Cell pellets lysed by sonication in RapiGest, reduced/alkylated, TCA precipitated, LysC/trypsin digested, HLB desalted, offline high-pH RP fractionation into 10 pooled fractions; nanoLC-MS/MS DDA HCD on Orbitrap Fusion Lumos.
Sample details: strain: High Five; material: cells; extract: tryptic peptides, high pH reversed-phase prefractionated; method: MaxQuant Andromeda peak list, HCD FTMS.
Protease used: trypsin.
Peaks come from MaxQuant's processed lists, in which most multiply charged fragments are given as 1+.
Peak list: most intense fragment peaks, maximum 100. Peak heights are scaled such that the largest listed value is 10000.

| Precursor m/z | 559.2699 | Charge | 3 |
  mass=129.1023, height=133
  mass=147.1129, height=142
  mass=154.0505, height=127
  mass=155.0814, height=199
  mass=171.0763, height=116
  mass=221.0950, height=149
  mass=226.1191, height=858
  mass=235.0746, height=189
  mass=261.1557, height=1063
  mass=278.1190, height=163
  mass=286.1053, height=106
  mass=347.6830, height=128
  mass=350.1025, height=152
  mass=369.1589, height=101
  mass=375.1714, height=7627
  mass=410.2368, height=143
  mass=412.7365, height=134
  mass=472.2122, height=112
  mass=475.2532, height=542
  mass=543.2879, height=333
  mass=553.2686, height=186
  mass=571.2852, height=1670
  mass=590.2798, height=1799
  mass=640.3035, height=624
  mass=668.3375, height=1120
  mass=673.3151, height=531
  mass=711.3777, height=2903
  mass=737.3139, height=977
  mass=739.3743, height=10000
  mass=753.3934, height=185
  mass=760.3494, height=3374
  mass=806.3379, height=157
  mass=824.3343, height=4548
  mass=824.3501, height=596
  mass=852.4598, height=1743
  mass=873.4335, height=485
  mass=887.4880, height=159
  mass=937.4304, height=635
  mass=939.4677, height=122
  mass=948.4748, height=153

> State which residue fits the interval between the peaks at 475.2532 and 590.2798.
The observed gap, 115.0266, agrees with the residue mass of aspartate (D), 115.0269.

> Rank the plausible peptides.
VGREEPAISM[+15.9949]DVN[+0.9840]GGK, probability 0.98

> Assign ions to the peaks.
129.1023 is a2, 147.1129 is y1, 235.0746 is internal SM[+15.9949], 261.1557 is y3, 350.1025 is internal SM[+15.9949]D, 369.1589 is y7++, 472.2122 is internal GREE, 475.2532 is y5, 543.2879 is a5, 553.2686 is y11++, 571.2852 is b5, 590.2798 is y6, 668.3375 is b6, 673.3151 is y7-CH4SO, 711.3777 is a7, 737.3139 is y7, 739.3743 is b7, 760.3494 is y8-CH4SO, 806.3379 is y8-H2O, 824.3501 is y8, 852.4598 is b8, 873.4335 is y9-CH4SO, 937.4304 is y9

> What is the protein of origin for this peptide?
Coatomer subunit beta' (LOC118275640, A0A9R0EPI2, Spodoptera frugiperda), residues 302 to 317 (not unique: other genes encoding it, 3).

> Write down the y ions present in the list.
y1, y3, y5, y6, y7, y8, y9 and y11.